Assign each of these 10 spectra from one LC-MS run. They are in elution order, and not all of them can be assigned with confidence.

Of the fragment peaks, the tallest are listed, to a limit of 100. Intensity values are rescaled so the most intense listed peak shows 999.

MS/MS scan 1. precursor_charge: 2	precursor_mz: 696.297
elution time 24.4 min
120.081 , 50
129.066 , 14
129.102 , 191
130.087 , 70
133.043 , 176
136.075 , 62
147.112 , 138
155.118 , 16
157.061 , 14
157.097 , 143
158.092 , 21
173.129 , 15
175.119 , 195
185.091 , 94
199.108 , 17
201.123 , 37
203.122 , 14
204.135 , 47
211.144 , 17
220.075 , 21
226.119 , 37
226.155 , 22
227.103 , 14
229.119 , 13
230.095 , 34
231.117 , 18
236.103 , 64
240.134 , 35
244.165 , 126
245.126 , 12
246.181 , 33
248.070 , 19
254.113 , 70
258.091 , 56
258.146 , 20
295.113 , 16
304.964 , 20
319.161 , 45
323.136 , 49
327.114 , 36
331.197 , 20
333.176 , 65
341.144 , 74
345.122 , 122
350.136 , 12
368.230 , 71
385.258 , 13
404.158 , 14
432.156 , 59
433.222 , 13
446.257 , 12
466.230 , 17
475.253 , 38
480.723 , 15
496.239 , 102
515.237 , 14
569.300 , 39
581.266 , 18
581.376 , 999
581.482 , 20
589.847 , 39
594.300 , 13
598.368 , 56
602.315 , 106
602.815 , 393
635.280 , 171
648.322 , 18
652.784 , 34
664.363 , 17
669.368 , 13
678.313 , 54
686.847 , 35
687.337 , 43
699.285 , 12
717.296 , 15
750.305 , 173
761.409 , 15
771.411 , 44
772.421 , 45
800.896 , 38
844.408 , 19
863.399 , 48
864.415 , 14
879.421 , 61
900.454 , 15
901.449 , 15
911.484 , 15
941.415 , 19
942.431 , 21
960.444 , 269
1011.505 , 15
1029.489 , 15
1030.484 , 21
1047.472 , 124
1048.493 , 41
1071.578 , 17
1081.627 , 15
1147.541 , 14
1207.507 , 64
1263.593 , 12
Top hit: SPC[Carbamidomethyl]SPLN[Deamidated]C[Carbamidomethyl]GSSPK
Est. probability: 99%
Also possible: none found
Formula: C55H90N16O22S2; Source protein: Protein tyrosine phosphatase domain-containing protein 1 (Ptpdc1, Q6NZK8); Residues the ladder does not order: G9-S10
Ions assigned:
147.112 → y1 +K
244.165 → y2 +P
331.197 → y3 +S
475.253 → y5 +GS
635.280 → y6 +C[Carbamidomethyl]
750.305 → y7 +N[Deamidated]
863.399 → y8 +L
960.444 → y9 +P
480.723 → y9 2+
1047.472 → y10 +S
1207.507 → y11 +C[Carbamidomethyl]
652.784 → y12 2+ +P
185.091 → b2 +SP
345.122 → b3 +C[Carbamidomethyl]
432.156 → b4 +S
129.102 → y1-H2O
130.087 → y1-NH3
226.155 → y2-H2O
942.431 → y9-H2O
515.237 → y10-H2O 2+
327.114 → b3-H2O
157.097 → a2
404.158 → a4
133.043 → C(cam) immonium

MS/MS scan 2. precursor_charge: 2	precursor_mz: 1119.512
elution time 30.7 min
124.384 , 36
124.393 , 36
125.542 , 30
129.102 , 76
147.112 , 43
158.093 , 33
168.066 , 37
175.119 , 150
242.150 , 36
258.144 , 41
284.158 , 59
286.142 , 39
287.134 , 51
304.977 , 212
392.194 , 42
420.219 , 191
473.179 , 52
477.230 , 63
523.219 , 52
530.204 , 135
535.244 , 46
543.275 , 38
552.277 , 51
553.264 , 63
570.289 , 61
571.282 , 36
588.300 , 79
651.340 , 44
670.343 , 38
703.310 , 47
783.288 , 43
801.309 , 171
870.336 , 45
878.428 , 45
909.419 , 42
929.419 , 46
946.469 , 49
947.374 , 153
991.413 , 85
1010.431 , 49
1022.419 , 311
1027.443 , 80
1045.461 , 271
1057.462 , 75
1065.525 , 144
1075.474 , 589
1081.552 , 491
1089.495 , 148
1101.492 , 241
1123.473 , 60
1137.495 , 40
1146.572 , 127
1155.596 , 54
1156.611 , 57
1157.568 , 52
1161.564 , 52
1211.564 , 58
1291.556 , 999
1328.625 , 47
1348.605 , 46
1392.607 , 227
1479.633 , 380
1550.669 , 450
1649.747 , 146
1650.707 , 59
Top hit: VTTTNAVASTPATPTC[Carbamidomethyl]EDASSR via the M+1 peak
Est. probability: 90%
Also possible: none found
Formula: C89H149N27O38S; Source protein: DDB1- and CUL4-associated factor 5 (Dcaf5, Q80T85); Residues the ladder does not order: V1-A6, P11-A12, P14-E17, A19-S21
Ions assigned:
175.119 → y1 +R
420.219 → y4 +ASS
535.244 → y5 +D
1022.419 → y9
1123.473 → y10 +T
1291.556 → y12 +PA
1392.607 → y13 +T
1479.633 → y14 +S
1550.669 → y15 +A
1649.747 → y16 +V
588.300 → b6
946.469 → b10
158.093 → y1-NH3
284.158 → b3-H2O
570.289 → b6-H2O
670.343 → b7-NH3
242.150 → internal AVA
258.144 → internal VAS
287.134 → internal TNA

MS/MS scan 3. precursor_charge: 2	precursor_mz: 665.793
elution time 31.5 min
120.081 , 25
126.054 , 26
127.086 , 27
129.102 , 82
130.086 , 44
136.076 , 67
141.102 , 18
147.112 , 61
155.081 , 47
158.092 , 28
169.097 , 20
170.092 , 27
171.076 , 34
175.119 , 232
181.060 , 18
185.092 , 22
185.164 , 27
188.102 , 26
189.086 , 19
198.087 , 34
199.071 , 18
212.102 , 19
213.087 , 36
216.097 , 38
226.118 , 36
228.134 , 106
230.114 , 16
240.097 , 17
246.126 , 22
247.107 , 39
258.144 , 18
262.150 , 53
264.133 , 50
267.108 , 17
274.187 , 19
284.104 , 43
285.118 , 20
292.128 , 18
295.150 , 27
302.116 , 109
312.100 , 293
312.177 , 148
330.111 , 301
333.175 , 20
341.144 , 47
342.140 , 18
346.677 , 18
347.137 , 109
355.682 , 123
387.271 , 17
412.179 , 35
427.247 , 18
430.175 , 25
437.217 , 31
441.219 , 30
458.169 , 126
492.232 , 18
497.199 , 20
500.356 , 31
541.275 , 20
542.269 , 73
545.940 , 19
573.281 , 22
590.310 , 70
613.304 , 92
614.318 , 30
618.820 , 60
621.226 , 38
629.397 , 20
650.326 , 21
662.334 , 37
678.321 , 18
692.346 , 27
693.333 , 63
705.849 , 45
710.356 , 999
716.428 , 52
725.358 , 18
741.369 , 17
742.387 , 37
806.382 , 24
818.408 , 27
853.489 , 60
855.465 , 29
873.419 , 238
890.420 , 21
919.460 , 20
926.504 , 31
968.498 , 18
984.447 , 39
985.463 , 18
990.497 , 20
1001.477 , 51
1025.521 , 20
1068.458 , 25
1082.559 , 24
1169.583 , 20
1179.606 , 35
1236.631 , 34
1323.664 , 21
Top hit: C[Pyro-carbamidomethyl]SVQYPATEHR
Est. probability: 70%
Also possible: none found
Ions assigned:
175.119 → y1 +R
312.177 → y2 +H
441.219 → y3 +E
542.269 → y4 +T
613.304 → y5 +A
710.356 → y6 +P
355.682 → y6 2+
873.419 → y7 +Y
437.217 → y7 2+
1001.477 → y8 +Q
330.111 → b3 +C[Pyro-carbamidomethyl]SV
458.169 → b4 +Q
621.226 → b5 +Y
158.092 → y1-NH3
295.150 → y2-NH3
692.346 → y6-H2O
693.333 → y6-NH3
346.677 → y6-H2O 2+
984.447 → y8-NH3
492.232 → y8-H2O 2+
312.100 → b3-H2O
302.116 → a3
430.175 → a4
141.102 → internal PA-CO
169.097 → internal PA
228.134 → internal VQ
264.133 → internal QY-CO
267.108 → internal EH
292.128 → internal QY
136.076 → Y immonium

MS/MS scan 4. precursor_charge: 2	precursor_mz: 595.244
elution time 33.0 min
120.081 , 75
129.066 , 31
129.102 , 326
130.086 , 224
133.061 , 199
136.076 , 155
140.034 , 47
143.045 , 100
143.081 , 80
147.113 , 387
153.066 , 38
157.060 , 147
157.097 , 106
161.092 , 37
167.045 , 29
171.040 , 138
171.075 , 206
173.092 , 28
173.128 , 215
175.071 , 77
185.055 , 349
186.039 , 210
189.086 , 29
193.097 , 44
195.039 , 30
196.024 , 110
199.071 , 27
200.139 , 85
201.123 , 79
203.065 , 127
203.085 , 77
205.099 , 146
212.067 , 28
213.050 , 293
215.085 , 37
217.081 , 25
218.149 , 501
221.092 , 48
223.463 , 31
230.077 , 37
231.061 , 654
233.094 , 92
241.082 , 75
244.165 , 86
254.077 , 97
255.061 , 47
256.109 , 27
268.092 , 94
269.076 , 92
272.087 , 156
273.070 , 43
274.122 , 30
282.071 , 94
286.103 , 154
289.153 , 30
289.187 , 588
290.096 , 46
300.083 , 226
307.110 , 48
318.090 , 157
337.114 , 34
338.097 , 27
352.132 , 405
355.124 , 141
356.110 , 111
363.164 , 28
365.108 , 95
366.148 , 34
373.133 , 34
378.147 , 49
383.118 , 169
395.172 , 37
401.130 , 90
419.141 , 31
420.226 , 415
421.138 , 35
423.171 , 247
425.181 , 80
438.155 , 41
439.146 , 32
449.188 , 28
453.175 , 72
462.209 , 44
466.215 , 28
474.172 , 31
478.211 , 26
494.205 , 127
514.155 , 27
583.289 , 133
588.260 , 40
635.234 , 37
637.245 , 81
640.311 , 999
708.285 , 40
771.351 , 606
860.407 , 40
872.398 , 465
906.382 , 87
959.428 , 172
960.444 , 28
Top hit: DN[Deamidated]STMGYMAAK
Est. probability: 98%
Also possible: none found
Formula: C48H76N12O19S2; Source protein: Heat shock protein HSP 90-alpha (Hsp90aa1, P07901); Residues the ladder does not order: D1-N2
Ions assigned:
147.113 → y1 +K
218.149 → y2 +A
289.187 → y3 +A
420.226 → y4 +M
583.289 → y5 +Y
640.311 → y6 +G
771.351 → y7 +M
872.398 → y8 +T
959.428 → y9 +S
231.061 → b2 +DN[Deamidated]
318.090 → b3 +S
419.141 → b4 +T
129.102 → y1-H2O
130.086 → y1-NH3
200.139 → y2-H2O
201.123 → y2-NH3
213.050 → b2-H2O
300.083 → b3-H2O
401.130 → b4-H2O
203.065 → a2
290.096 → a3
143.081 → internal AA
161.092 → internal ST-CO
171.075 → internal ST-H2O
189.086 → internal ST
193.097 → internal GY-CO
203.085 → internal MA
205.099 → internal TM-CO
215.085 → internal TM-H2O
221.092 → internal GY
233.094 → internal TM
274.122 → internal MAA
352.132 → internal MGY
366.148 → internal YMA
423.171 → internal GYMA
136.076 → Y immonium

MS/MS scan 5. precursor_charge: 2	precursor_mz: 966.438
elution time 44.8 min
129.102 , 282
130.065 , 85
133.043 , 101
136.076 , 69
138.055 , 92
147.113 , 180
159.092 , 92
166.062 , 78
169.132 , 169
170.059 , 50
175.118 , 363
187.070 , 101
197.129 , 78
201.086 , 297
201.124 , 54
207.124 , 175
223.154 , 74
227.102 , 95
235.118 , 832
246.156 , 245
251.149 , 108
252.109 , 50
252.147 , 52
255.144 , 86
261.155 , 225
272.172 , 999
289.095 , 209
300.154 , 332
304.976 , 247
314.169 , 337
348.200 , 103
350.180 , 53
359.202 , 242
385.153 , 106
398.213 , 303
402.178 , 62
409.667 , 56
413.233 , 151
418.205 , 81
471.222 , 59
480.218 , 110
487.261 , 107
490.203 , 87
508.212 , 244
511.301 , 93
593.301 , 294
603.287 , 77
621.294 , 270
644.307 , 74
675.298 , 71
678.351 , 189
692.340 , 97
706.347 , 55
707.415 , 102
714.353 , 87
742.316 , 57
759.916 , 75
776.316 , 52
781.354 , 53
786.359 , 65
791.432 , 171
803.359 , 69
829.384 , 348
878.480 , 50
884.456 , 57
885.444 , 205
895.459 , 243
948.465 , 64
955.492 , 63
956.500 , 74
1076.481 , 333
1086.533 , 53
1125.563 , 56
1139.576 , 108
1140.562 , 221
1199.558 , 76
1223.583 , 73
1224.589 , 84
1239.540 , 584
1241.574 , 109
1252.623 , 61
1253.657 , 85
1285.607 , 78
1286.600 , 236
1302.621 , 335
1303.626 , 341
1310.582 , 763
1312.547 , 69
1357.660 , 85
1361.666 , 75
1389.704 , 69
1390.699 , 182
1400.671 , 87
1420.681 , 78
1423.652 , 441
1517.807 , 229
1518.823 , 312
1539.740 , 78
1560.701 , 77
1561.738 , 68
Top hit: GSEPHLAYC[Carbamidomethyl]LQQEGDRA via the M+1 peak
Est. probability: 99%
Also possible: none found
Formula: C80H123N25O29S; Source protein: Sphingomyelin phosphodiesterase 2 (Smpd2, O70572); Residues the ladder does not order: G1-E3, C9-L10, Q12-E13, G14-D15, R16-A17
Ions assigned:
246.156 → y2 +RA
418.205 → y4 +GD
675.298 → y6 +QE
803.359 → y7 +Q
1076.481 → y9 +C[Carbamidomethyl]L
1239.540 → y10 +Y
1310.582 → y11 +A
1423.652 → y12 +L
1560.701 → y13 +H
829.384 → y14 2+ +P
508.212 → b5
621.294 → b6 +L
692.340 → b7 +A
490.203 → b5-H2O
603.287 → b6-H2O
480.218 → a5
593.301 → a6
348.200 → internal PHL
402.178 → internal C[Carbamidomethyl]LQ
133.043 → C(cam) immonium
136.076 → Y immonium

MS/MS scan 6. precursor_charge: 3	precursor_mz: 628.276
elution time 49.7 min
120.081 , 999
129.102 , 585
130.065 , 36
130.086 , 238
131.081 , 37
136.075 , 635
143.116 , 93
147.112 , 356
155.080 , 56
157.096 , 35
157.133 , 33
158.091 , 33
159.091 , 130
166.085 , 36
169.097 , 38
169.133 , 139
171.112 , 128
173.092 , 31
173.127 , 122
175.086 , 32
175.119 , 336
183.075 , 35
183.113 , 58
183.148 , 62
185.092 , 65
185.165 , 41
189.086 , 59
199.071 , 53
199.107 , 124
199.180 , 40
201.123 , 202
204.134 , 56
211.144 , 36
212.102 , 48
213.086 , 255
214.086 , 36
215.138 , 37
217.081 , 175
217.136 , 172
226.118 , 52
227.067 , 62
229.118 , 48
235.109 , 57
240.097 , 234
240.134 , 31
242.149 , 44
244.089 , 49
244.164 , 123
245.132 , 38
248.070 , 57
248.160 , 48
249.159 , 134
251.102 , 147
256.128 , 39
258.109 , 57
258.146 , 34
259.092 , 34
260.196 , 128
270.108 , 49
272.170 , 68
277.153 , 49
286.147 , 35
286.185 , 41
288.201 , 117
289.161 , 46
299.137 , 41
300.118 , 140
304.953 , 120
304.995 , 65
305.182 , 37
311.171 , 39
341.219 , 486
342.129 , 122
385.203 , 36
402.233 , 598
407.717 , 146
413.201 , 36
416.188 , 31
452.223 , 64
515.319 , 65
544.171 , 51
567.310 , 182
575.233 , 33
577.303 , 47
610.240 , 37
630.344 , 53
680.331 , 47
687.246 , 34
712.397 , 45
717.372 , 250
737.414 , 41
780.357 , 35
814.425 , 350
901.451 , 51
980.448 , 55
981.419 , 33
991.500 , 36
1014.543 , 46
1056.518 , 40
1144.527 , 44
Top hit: SC[Carbamidomethyl]GSSTPDEFPSDIPGTK via the M+1 peak
Est. probability: 99%
Also possible: none found
Formula: C78H120N20O32S; Source protein: Eukaryotic translation initiation factor 2 subunit 3, Y-linked (Eif2s3y, Q9Z0N2); Residues the ladder does not order: S1-C2, G3-F10
Ions assigned:
147.112 → y1 +K
248.160 → y2 +T
305.182 → y3 +G
402.233 → y4 +P
515.319 → y5 +I
630.344 → y6 +D
717.372 → y7 +S
814.425 → y8 +P
407.717 → y8 2+
248.070 → b2 +SC[Carbamidomethyl]
129.102 → y1-H2O
130.086 → y1-NH3
385.203 → y4-NH3
249.159 → y5-H2O 2+
780.357 → y15-H2O 2+
256.128 → internal PGT
300.118 → internal PSD
342.129 → internal PDE
413.201 → internal PSDI
120.081 → F immonium

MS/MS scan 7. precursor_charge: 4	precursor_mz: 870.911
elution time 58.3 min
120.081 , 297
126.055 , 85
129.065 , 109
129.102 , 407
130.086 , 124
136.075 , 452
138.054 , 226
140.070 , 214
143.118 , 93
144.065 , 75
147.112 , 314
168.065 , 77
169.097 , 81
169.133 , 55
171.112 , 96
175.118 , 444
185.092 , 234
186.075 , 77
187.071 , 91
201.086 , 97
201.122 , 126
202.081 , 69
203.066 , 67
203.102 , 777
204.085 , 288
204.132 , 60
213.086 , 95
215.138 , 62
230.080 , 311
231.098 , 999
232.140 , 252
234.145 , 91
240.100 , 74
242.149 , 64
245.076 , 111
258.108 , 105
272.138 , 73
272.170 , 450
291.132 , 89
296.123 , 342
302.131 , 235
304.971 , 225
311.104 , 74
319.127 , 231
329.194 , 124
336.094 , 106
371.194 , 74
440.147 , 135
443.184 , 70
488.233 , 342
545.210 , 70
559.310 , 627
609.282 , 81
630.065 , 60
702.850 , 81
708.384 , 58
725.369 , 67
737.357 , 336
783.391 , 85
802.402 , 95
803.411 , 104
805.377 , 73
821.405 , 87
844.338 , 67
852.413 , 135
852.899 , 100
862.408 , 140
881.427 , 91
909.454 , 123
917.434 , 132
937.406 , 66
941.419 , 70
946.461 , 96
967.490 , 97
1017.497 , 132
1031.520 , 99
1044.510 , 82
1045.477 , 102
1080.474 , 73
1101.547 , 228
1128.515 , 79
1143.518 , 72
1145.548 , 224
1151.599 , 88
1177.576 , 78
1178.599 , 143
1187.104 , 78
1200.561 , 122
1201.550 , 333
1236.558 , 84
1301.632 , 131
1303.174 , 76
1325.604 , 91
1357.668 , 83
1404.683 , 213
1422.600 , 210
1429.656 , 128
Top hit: TEADSNMQTEAVNSALIDKTDVQAYSHPEVSK via the M+2 peak
Est. probability: 90%
Also possible: none found
Formula: C145H232N40O57S; Source protein: Protein TASOR 2 (Tasor2, Q5DTT3); Residues the ladder does not order: T1-E2, D4-Q8, T9-V12, N13-I17, D18-V22, S26-H27, P28-V30
Ions assigned:
147.112 → y1 +K
234.145 → y2 +S
559.310 → y5 +PEV
783.391 → y7 +SH
946.461 → y8 +Y
1017.497 → y9 +A
1145.548 → y10 +Q
852.413 → y15 2+
1101.547 → y20 2+
1301.632 → y24 2+
231.098 → b2 +TE
302.131 → b3 +A
129.102 → y1-H2O
130.086 → y1-NH3
1128.515 → y10-NH3
213.086 → b2-H2O
203.102 → a2
136.075 → Y immonium

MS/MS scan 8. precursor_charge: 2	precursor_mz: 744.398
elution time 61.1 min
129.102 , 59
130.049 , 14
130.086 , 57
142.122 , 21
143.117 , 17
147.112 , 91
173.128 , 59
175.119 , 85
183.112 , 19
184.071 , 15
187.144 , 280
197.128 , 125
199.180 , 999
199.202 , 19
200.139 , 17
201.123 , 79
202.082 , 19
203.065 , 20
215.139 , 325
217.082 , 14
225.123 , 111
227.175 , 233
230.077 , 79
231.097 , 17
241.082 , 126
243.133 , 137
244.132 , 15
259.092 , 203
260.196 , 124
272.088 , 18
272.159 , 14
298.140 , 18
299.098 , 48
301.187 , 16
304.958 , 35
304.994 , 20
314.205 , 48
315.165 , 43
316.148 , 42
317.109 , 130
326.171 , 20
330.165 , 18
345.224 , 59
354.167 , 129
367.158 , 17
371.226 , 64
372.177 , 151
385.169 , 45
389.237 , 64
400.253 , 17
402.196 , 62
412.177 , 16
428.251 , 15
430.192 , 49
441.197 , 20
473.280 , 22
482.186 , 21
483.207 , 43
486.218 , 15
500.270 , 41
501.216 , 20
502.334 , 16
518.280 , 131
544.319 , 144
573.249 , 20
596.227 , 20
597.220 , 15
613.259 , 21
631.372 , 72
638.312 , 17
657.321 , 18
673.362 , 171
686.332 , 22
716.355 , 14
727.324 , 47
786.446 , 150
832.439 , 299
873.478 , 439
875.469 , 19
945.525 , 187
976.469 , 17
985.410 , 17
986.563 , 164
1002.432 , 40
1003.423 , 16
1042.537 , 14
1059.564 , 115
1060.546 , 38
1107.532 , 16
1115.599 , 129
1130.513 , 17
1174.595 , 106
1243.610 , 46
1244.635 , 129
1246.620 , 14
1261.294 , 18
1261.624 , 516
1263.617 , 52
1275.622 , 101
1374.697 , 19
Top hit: IISNN[Deamidated]LSNIEELK
Est. probability: 50%
Also possible: IISN[Deamidated]NLSNIEELK - 50%
Positional isomers that this scan does not fully resolve.
Source protein: Pyruvate dehydrogenase E1 component subunit alpha, testis-specific form, mitochondrial (Pdha2, P35487)
Ions assigned for the leading candidate:
147.112 → y1 +K
260.196 → y2 +L
389.237 → y3 +E
518.280 → y4 +E
631.372 → y5 +I
832.439 → y7 +SN
945.525 → y8 +L
1060.546 → y9 +N[Deamidated]
1174.595 → y10 +N
1261.624 → y11 +S
1374.697 → y12 +I
227.175 → b2 +II
314.205 → b3 +S
428.251 → b4 +N
129.102 → y1-H2O
130.086 → y1-NH3
371.226 → y3-H2O
500.270 → y4-H2O
1042.537 → y9-H2O
1243.610 → y11-H2O
199.180 → a2
400.253 → a4
298.140 → internal N[Deamidated]LS-H2O
299.098 → internal SNN[Deamidated]-H2O
315.165 → internal ISN
316.148 → internal N[Deamidated]LS
317.109 → internal SNN[Deamidated]
354.167 → internal IEE-H2O
372.177 → internal IEE
430.192 → internal ISNN[Deamidated]
486.218 → internal NIEE

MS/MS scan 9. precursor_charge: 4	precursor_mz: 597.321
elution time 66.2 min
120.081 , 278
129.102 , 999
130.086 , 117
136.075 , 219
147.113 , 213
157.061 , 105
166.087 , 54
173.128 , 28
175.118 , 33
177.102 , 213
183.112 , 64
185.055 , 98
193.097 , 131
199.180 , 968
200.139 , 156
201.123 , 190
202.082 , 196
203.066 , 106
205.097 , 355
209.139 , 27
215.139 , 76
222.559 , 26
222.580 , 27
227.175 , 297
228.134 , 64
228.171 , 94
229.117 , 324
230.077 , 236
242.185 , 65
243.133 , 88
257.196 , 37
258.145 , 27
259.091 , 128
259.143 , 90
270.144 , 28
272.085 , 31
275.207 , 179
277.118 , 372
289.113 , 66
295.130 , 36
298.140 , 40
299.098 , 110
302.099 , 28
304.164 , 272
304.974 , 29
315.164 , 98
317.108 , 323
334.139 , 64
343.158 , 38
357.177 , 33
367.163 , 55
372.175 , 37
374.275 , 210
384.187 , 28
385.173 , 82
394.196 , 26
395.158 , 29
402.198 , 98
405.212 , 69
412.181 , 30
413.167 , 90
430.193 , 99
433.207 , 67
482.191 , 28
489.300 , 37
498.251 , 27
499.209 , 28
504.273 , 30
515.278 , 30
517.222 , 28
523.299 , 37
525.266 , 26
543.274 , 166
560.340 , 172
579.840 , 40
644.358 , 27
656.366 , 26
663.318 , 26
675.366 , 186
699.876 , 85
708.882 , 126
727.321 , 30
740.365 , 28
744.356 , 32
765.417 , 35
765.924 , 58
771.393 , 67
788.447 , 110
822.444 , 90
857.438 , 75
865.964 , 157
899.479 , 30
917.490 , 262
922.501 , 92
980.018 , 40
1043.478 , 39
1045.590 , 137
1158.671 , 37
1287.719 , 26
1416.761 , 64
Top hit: IISNN[Deamidated]LSNIEELKEIDADVKK
Est. probability: 85%
Also possible: IISN[Deamidated]NLSNIEELKEIDADVKK - 10%
Positional isomers that this scan does not fully resolve.
Formula: C103H176N26O38; Source protein: Pyruvate dehydrogenase E1 component subunit alpha, testis-specific form, mitochondrial (Pdha2, P35487); Residues the ladder does not order: S3-N4
Ions assigned for the leading candidate:
147.113 → y1 +K
275.207 → y2 +K
374.275 → y3 +V
489.300 → y4 +D
560.340 → y5 +A
675.366 → y6 +D
788.447 → y7 +I
917.490 → y8 +E
1045.590 → y9 +K
523.299 → y9 2+
1158.671 → y10 +L
579.840 → y10 2+
1287.719 → y11 +E
644.358 → y11 2+
1416.761 → y12 +E
708.882 → y12 2+
765.417 → y13 2+ +I
822.444 → y14 2+ +N
865.964 → y15 2+ +S
922.501 → y16 2+ +L
980.018 → y17 2+ +N[Deamidated]
227.175 → b2 +II
543.274 → b5 +SNN[Deamidated]
656.366 → b6 +L
857.438 → b8 +SN
129.102 → y1-H2O
130.086 → y1-NH3
257.196 → y2-H2O
899.479 → y8-H2O
699.876 → y12-H2O 2+
525.266 → b5-H2O
199.180 → a2
515.278 → a5
299.098 → internal SNN[Deamidated]-H2O
302.099 → internal DAD
315.164 → internal ISN
317.108 → internal SNN[Deamidated]
343.158 → internal NN[Deamidated]L
357.177 → internal NIE
372.175 → internal IEE
430.193 → internal ISNN[Deamidated]
765.924 → y13 2+ M+1

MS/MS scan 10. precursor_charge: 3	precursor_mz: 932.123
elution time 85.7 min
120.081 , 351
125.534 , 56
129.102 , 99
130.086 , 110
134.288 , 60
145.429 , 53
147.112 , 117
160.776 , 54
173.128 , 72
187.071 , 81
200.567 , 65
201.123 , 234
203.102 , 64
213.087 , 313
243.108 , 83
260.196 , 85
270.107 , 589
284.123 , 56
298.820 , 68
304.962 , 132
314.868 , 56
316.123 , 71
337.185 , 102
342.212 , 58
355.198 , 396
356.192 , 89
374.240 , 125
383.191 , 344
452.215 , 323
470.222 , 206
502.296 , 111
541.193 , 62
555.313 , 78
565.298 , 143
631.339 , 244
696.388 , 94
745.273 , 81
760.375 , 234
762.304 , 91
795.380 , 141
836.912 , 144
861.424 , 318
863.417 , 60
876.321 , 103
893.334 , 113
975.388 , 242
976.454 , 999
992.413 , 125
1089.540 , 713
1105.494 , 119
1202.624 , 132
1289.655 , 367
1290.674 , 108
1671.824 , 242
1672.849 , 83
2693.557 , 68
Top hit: ADNQEGFMVIP[Oxidation]DGLSLLDTEEQNLK via the M+2 peak
Est. probability: 90%
Also possible: none found
Formula: C119H190N30O45S; Source protein: Coiled-coil domain-containing protein 13 (Ccdc13, D3YV10); Residues the ladder does not order: A1-D2, N3-F7, M8-V9, P11-L14
Ions assigned:
147.112 → y1 +K
260.196 → y2 +L
374.240 → y3 +N
502.296 → y4 +Q
631.339 → y5 +E
760.375 → y6 +E
861.424 → y7 +T
976.454 → y8 +D
1089.540 → y9 +L
1202.624 → y10 +L
1289.655 → y11 +S
187.071 → b2 +AD
762.304 → b7
992.413 → b9 +MV
1105.494 → b10 +I
129.102 → y1-H2O
130.086 → y1-NH3
541.193 → b5-NH3
745.273 → b7-NH3
876.321 → b8-NH3
975.388 → b9-NH3
173.128 → internal LS-CO
201.123 → internal LS
243.108 → internal NQ
356.192 → internal QNL
120.081 → F immonium

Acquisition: The biological source of the sample is Mus musculus. Sample conditions: material: male germ cells; time: round spermatids; fraction: fraction 1. The proteins were cleaved with trypsin. How were the spectra acquired? On Q Exactive HF, using HCD.